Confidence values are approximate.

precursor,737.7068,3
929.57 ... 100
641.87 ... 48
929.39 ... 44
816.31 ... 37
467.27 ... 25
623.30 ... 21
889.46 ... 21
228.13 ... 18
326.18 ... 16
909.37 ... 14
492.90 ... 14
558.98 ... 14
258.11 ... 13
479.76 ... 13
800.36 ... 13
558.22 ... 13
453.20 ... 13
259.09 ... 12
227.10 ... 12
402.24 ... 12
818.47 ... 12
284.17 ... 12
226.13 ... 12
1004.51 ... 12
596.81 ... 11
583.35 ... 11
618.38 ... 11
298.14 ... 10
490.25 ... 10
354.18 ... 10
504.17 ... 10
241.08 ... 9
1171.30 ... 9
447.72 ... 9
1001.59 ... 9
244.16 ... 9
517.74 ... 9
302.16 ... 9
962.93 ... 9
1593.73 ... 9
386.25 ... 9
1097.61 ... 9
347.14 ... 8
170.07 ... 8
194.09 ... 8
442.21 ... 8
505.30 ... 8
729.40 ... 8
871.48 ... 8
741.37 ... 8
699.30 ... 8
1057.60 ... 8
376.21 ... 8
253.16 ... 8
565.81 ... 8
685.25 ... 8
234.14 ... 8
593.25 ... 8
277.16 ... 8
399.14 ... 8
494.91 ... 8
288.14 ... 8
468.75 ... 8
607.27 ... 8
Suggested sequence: EEEPEAMLPGAQPTLISAISK [strong, 90%]
Modified residues: none
Calculated monoisotopic mass: 2210.1141 Da
Bond coverage: 6 of 20
Organism: Rattus norvegicus
Neutral mass: 2210.099 Da
Peak assignments: b2-H2O (241.08) | y5++ (253.16) | b2 (259.09) | int(PEA) (298.14) | int(PGAQ) (354.18) | y5 (505.30) | int(PTLISA) (583.35) | y6 (618.38) | y13++ (641.87) | b7 (816.31) | b8 (929.39) | y9 (929.57) | b15 (1593.73)

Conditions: The sample analysed here came from Rattus norvegicus. Protease: trypsin. Instrument | impact II.